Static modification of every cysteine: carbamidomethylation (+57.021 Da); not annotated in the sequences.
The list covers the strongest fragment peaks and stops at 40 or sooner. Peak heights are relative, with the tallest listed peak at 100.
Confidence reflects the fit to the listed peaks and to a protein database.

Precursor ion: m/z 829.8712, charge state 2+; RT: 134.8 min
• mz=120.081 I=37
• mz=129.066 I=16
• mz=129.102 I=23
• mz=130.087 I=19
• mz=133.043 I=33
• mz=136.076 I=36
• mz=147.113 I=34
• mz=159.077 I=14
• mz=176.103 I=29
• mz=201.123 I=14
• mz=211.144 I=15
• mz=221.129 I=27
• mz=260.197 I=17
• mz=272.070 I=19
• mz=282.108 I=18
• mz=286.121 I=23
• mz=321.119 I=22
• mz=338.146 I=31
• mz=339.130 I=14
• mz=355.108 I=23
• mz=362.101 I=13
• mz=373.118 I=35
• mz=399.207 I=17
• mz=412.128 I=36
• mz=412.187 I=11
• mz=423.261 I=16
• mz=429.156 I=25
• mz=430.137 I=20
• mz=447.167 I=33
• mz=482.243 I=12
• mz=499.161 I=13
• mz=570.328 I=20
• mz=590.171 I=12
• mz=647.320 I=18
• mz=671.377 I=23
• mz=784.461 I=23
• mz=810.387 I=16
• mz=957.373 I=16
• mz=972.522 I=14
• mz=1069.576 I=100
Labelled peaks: 147.113 (y1 +K), 260.197 (y2 +I), 423.261 (y3 +Y), 570.328 (y4 +F), 671.377 (y5 +T), 784.461 (y6 +I), 972.522 (y8 +GM), 1069.576 (y9 +P), 272.070 (b2 +[Gln->pyro-Glu]-QC), 373.118 (b3 +T), 430.137 (b4 +G), 590.171 (b5 +C), 129.102 (y1-H2O), 130.087 (y1-NH3), 355.108 (b3-H2O), 412.128 (b4-H2O), 159.077 (internal-TG), 286.121 (internal-PGM), 399.207 (internal-PGMI), 412.187 (internal-TFY), 647.320 (internal-PGMITF), 120.081 (Imm-F), 133.043 (Imm-C(cam)), 136.076 (Imm-Y)
Interpretation: [Gln->pyro-Glu]-QCTGCPGMITFYIK
Posterior probability: 0.99
Modifications: cyclisation to pyroglutamate on the N-terminus
Molecular formula: C73H111N17O21S3
Precursor mass error: -1.5 ppm
Share of listed intensity explained: 66%
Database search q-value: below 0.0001
Taxon: Dicentrarchus labrax

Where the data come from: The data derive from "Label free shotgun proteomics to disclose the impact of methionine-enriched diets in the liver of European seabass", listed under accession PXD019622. Sample from Dicentrarchus labrax. Conditions of this sample: material: liver; time: 85 days of feeding. Protein digestion was performed with trypsin. Instrument: Q Exactive.